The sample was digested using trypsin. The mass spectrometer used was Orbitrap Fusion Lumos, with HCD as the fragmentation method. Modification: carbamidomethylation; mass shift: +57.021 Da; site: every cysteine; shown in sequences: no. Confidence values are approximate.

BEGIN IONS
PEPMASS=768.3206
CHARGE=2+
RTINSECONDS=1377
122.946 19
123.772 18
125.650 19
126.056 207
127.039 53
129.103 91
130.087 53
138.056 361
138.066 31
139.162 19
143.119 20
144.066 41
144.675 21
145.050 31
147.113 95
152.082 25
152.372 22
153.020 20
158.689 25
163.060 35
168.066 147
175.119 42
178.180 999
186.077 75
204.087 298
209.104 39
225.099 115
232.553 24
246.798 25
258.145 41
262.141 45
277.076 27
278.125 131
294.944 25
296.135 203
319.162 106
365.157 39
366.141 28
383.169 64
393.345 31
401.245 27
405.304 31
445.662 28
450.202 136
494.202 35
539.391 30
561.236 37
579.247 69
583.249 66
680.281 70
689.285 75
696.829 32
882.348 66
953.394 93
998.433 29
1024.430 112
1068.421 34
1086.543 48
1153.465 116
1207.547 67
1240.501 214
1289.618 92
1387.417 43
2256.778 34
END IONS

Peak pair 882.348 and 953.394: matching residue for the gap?
Spacing 71.046 -> alanine (A), residue mass 71.037.

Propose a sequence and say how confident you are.
SAHSEAADSTEMGDK (99%)

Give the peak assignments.
m/z 129.10: y1-H2O
m/z 130.09: y1-NH3
m/z 147.11: y1
m/z 262.14: y2
m/z 278.13: b3-H2O
m/z 296.14: b3
m/z 319.16: y3
m/z 365.16: b4-H2O
m/z 383.17: b4
m/z 450.20: y4
m/z 494.20: b5-H2O
m/z 561.24: y5-H2O
m/z 579.25: y5
m/z 583.25: b6
m/z 689.29: y13++
m/z 882.35: y8
m/z 953.39: y9
m/z 1024.43: y10
m/z 1068.42: b11-H2O
m/z 1153.47: y11
m/z 1240.50: y12

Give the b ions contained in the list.
b3, b4 and b6.